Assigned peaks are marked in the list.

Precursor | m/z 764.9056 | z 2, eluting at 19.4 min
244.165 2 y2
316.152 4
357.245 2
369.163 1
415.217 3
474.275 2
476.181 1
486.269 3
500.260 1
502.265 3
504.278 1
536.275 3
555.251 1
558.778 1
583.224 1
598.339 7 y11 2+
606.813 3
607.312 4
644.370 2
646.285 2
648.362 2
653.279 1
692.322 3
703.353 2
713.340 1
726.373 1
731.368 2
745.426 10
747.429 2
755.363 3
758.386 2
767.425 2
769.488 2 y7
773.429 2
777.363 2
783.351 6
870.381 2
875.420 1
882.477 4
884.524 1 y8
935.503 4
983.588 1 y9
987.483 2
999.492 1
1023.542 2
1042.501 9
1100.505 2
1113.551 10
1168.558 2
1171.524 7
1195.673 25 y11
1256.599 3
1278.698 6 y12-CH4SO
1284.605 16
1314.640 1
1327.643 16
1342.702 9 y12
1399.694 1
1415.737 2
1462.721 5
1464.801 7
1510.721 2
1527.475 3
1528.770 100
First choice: VSM(ox)PDVDLNLKGPK
Certainty: 0.90
Molecular formula: C66H113N17O22S
Source protein: Neuroblast differentiation-associated protein AHNAK (AHNAK, Q09666)
Location: 1781-1794
Protein's organism: Homo sapiens
Precursor neutral mass: 1527.797 Da
Order taken from the database: V1-S2, P4-D5, L8-G12, P13-K14
Likely also present: SIDVAC(cam)HPGYALPK (2+), giving b3 316.152, b4 415.217, b6 646.285, y7 745.426, y8 882.477, y10 1113.551, b11 1171.524, b12 1284.605, y12 1327.643

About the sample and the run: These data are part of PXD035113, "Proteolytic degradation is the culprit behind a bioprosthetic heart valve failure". The sample is from Homo sapiens. Cleavage enzyme: trypsin. Data were collected on maXis.